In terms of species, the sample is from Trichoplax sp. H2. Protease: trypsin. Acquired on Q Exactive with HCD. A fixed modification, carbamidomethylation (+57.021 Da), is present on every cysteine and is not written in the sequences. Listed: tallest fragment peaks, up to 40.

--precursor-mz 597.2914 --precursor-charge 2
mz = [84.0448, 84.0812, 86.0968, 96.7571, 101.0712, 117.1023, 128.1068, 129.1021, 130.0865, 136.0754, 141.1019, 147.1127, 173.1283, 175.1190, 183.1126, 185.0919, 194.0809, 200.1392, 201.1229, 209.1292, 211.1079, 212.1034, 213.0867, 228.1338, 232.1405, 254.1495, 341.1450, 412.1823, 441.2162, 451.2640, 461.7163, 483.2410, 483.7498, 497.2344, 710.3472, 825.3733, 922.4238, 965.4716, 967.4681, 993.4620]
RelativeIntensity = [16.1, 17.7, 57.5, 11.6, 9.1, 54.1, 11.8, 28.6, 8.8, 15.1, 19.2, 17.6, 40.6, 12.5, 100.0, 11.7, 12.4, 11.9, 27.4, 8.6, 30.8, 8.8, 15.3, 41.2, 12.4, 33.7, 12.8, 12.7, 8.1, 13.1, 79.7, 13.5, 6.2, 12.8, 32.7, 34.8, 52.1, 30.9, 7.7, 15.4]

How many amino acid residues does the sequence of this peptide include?
Length: 11 residues.

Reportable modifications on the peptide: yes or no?
No, nothing to report.

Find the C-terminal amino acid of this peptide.
R = arginine.

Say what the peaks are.
175.1190 [y1 +R], 451.2640 [y3 +IY], 710.3472 [y6 +GSD], 825.3733 [y7 +D], 922.4238 [y8 +P], 461.7163 [y8 2+], 993.4620 [y9 +A], 497.2344 [y9 2+], 201.1229 [b2 +VT], 183.1126 [b2-H2O], 254.1495 [b3-H2O], 173.1283 [a2], 185.0919 [PD-CO internal], 213.0867 [PD internal], 341.1450 [APDG internal], 86.0968 [imm L/I], 136.0754 [imm Y]

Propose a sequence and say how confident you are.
{"VTAPDGSDIYR": "99%"}

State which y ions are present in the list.
y1, y3, y6, y7, y8 and y9.

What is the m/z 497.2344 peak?
m/z 497.2344 corresponds to y9 2+, i.e. the last 9 residues (APDGSDIYR), charge 2+.